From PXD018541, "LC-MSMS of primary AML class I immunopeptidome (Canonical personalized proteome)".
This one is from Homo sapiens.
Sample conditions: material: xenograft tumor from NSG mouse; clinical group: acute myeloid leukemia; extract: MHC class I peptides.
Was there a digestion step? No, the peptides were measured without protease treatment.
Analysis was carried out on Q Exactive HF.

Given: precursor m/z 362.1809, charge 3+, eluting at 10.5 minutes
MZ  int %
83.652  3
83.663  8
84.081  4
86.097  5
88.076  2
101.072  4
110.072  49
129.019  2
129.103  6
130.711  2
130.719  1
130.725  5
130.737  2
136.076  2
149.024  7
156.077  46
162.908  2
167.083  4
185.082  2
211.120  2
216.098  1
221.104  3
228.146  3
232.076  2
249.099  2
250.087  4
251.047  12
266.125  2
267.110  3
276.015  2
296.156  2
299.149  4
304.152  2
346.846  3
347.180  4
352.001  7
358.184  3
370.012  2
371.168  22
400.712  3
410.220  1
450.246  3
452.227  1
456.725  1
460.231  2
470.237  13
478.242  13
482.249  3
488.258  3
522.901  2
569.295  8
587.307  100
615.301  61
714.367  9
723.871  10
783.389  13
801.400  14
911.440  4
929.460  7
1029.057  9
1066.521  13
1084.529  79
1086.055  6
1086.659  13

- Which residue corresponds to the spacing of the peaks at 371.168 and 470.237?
  Observed difference: 99.069. Matching residue: valine (V). Residue mass: 99.068.

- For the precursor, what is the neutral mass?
  A neutral mass of 1083.521 Da follows from (m/z − 1.00728) × 3.

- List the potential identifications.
  ARYSHVSQH
Match probability: 0.99

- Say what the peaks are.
  immonium Q = 101.072, immonium H = 110.072, immonium Y = 136.076, y1 = 156.077, b2-NH3 = 211.120, internal SQ = 216.098, b2 = 228.146, y2-H2O = 266.125, y2-NH3 = 267.110, b5-H2O++ = 299.149, y5++ = 304.152, y3 = 371.168, a4 = 450.246, y4-H2O = 452.227, b8-NH3++ = 456.725, b4-H2O = 460.231, y4 = 470.237, b4 = 478.242, a5 = 587.307, b5 = 615.301, b6 = 714.367, b7-H2O = 783.389, b7 = 801.400, b8 = 929.460, precursor = 1084.529